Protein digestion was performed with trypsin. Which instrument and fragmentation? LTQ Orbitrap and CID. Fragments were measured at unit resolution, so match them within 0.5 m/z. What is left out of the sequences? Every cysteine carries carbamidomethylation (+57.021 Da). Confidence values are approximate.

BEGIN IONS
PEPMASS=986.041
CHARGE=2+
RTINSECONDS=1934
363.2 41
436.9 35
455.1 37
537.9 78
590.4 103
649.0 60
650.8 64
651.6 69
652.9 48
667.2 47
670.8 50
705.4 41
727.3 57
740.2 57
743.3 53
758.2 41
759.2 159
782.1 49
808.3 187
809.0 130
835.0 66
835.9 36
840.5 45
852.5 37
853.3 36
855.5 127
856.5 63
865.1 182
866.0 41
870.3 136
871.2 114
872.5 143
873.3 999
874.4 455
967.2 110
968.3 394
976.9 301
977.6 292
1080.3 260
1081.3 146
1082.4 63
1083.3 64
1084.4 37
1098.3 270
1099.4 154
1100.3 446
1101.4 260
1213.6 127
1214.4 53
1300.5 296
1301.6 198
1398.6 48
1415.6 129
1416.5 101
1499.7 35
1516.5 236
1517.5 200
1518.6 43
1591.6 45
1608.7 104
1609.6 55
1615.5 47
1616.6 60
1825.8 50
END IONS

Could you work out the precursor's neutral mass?
Using (m/z − 1.00728) × 2, the mass is 1970.067 Da.

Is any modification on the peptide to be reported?
No, none to report.

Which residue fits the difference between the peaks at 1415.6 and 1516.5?
The distance between the peaks is 100.9, which fits the residue mass of threonine (T), 101.0.

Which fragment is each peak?
363.2 (y3); 590.4 (y5); 705.4 (y6); 873.3 (y8); 1100.3 (y10); 1213.6 (y11); 1300.5 (y12); 650.8 (y12++); 1415.6 (y13); 1516.5 (y14); 1615.5 (y15); 808.3 (y15++); 865.1 (y16++); 455.1 (b4); 1098.3 (b10); 1608.7 (b15); 1083.3 (y10-NH3); 1398.6 (y13-NH3); 1499.7 (y14-NH3); 740.2 (b7-H2O); 967.2 (b9-H2O); 1080.3 (b10-H2O); 1591.6 (b15-NH3); 759.2 (y7-NH3 or y14++); 968.3 (b9-NH3 or y9-H2O); 976.9 (prec-H2O++); 874.4 (y8 M+1); 1081.3 (b10-H2O M+1); 1084.4 (y10-NH3 M+1); 1099.4 (b10 M+1); 1101.4 (y10 M+1); 1214.4 (y11 M+1); 1301.6 (y12 M+1); 1416.5 (y13 M+1); 1517.5 (y14 M+1); 1609.6 (b15 M+1)

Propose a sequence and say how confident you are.
1. ELIVTDSINIPADKVSEK (0.99)

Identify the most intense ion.
The signal at m/z 873.3 corresponds to y8, namely the last 8 residues (PADKVSEK), charge 1+.